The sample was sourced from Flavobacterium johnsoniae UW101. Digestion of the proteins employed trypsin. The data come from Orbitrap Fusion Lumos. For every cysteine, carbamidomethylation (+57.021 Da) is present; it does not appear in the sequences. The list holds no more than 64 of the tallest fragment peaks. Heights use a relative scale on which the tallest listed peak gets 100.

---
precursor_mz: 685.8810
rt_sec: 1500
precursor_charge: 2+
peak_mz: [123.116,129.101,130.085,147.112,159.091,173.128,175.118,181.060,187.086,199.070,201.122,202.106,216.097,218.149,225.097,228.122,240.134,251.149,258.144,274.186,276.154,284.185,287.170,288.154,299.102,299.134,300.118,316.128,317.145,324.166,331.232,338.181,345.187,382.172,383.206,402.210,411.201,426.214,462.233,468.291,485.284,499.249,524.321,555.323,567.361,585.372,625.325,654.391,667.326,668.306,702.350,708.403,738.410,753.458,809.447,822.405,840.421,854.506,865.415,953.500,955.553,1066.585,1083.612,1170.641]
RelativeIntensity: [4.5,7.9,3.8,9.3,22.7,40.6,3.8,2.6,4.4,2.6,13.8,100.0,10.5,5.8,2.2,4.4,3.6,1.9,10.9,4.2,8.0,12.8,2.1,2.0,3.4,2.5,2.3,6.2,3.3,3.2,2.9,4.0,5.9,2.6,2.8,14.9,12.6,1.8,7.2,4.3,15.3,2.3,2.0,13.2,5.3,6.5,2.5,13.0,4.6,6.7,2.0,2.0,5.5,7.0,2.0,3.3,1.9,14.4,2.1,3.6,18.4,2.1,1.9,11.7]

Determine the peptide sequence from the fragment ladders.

The precursor has m/z 685.8810 and charge 2+, which gives a neutral mass of 1369.747 Da.

y series (read from the C-terminus; start 19.018, water plus a proton):
y1 147.112: +128.094 = K
y2 218.149: +71.037 = A
y3 331.232: +113.083 = L/I
y4 468.291: +137.059 = H
y5 555.323: +87.032 = S
y6 654.391: +99.068 = V
y7 753.458: +99.067 = V
y8 854.506: +101.048 = T
y9 955.553: +101.047 = T
y10 1083.612: +128.059 = Q
y11 1170.641: +87.029 = S
From the end of the y ladder to the whole peptide (MH+): 200.11 = perhaps L/I + S, or T + V (order unknown)

b series, reading in from the N-terminus, initial value a proton (1.007):
b2 201.122: +200.115 = perhaps L/I + S, or T + V (order unknown)
b3 288.154: +87.032 = S

These singly charged ions give only part of the sequence: <gap 200.115>SQTTVVSHLAK. Any L could be I.

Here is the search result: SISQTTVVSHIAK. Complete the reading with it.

SI accounts for the 200.115 gap (calc. 200.116).
The whole peptide comes to 1369.757 Da, against 1369.747 measured.

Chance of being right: 99%
Annotation:
y(1) 147.112
y(2) 218.149
y(3) 331.232
y(4) 468.291
y(5) 555.323
y(6) 654.391
y(7) 753.458
y(8) 854.506
y(9) 955.553
y(10) 1083.612
y(11) 1170.641
b(2) 201.122
b(3) 288.154
y(1)-H2O 129.101
y(1)-NH3 130.085
y(10)-NH3 1066.585
b(5)-H2O 499.249
a(2) 173.128
internal SQT-H2O 299.134
internal SQT 317.145
internal VSH 324.166
internal SHI 338.181